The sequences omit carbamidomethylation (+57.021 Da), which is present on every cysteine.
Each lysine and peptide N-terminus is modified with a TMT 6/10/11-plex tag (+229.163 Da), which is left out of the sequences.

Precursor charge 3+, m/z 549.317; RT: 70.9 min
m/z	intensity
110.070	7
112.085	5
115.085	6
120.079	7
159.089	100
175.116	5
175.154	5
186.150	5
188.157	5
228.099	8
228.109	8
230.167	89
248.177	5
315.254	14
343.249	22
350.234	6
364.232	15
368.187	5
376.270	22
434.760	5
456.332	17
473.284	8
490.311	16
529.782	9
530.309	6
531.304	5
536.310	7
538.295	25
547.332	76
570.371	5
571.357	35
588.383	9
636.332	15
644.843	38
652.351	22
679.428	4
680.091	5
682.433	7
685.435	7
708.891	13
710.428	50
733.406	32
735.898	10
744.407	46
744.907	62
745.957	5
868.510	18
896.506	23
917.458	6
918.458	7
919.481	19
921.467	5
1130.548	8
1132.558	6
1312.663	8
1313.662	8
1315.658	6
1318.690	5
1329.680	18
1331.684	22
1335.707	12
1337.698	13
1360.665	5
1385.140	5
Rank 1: ILDRWWGNK
Conf.: 99%
Other possibilities: none found
Calculated monoisotopic mass: 1644.9506 Da; Bonds covered: 8 of 8; Protein: Membrane-associated phosphatidylinositol transfer protein 1 (Pitpnm1, O35954); Position in protein: 827-835; Organism: Mus musculus; Observed mass: 1644.929 Da
Matched peaks:
376.270 y1
490.311 y2
547.332 y3
733.406 y4
919.481 y5
538.295 y6^2+
652.351 y8^2+
343.249 b1
456.332 b2
571.357 b3
364.232 b4^2+
473.284 y2-NH3
530.309 y3-NH3
529.782 y6-NH3^2+
710.428 b4-NH3
896.506 b5-NH3
315.254 a1
112.085 immonium R-NH3
159.089 immonium W
230.167 cleaved tag

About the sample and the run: Organism of origin: Mus musculus. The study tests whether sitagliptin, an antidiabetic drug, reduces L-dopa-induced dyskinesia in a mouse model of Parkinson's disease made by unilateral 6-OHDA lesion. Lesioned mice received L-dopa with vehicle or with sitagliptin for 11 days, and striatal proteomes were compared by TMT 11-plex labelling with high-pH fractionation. Conditions of this sample: run type: fraction series; material: striatum; mixed conditions: vehicle + L-dopa and sitagliptin + L-dopa; fraction: fraction 07. Proteolysis: trypsin. The instrument in this experiment was Orbitrap Exploris 240; ions were fragmented by HCD.